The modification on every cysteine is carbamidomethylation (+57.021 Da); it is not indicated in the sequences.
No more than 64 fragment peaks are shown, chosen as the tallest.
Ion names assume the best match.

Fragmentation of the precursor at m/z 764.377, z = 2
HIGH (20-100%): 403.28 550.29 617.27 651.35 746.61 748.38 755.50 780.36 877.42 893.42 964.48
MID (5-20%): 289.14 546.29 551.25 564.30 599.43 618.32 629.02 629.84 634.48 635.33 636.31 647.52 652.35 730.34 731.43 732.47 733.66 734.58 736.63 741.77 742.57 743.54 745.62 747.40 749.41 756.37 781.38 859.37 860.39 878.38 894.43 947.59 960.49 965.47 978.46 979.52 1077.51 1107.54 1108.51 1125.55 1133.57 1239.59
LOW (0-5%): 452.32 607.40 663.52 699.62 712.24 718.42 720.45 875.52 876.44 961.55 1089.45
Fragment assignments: b5-18 at 546.29, y4 at 550.29, y4+i at 551.25, b5 at 564.30, a6 at 607.40, b6-18 at 617.27, b6 at 635.33, b6+i at 636.31, y11^2 at 647.52, y5 at 651.35, y5+i at 652.35, a7 at 720.45, b7-18 at 730.34, b7-18+i at 731.43, b7 at 748.38, b7+i at 749.41, precursor-18^2 at 755.50, y6 at 780.36, y6+i at 781.38, b8-18 at 859.37, b8-18+i at 860.39, y7-18 at 875.52, y7-17 at 876.44, b8 at 877.42, b8+i at 878.38, y7 at 893.42, y7+i at 894.43, b9-18 at 960.49, b9-18+i at 961.55, y8 at 964.48, y8+i at 965.47, b9 at 978.46, b9+i at 979.52, y9 at 1077.51
Top candidate: SFSELALETRFNN (fair, 75%) / SFSELALETFRNN (speculative, 25%)
The order of two neighbouring residues is in doubt.
Measured neutral mass: 1526.739 Da

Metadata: Synthetic tryptic peptides representing human proteins were made in pools of about 1,000 peptides and measured by LC-MS/MS. Runs differ by peptide pool and by fragmentation method (HCD, CID, ETD, EThCD), to build a spectral library for deep-learning spectrum prediction. Recorded for this sample: run type: standard; material: synthetic tryptic peptide pool. MS instrument: Orbitrap Fusion ETD | fragmentation: CID. Fragments were measured at unit resolution, so match them within 0.5 m/z. These are synthetic peptides, not a digest.